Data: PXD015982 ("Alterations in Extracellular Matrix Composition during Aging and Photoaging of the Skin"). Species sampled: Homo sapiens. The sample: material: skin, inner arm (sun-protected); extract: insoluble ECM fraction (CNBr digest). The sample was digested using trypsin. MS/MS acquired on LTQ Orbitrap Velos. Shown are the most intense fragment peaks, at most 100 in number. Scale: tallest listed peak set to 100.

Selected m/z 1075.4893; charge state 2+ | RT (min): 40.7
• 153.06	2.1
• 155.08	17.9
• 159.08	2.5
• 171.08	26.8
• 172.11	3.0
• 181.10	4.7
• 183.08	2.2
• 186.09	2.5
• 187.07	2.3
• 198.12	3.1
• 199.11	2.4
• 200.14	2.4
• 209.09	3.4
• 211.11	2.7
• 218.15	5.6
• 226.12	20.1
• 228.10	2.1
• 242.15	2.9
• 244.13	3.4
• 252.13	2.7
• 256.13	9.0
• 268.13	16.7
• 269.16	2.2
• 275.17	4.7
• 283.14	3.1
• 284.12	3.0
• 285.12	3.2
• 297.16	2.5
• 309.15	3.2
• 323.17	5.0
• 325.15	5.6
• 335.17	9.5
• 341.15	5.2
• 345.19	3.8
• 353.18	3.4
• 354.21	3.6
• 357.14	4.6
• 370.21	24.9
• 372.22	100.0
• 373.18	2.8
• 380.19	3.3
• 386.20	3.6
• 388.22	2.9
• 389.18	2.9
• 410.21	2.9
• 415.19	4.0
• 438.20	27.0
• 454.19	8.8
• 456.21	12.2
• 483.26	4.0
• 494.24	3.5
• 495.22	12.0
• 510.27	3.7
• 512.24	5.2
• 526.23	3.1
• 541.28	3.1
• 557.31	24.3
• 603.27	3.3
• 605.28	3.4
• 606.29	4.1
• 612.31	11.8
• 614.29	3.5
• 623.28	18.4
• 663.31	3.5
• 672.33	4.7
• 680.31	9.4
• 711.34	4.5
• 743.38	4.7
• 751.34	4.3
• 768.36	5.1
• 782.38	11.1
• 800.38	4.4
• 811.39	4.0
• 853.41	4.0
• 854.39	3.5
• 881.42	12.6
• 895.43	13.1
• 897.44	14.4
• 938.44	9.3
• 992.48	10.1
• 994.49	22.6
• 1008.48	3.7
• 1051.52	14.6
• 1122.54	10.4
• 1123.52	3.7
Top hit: no confident match
Observed mass: 2148.964 Da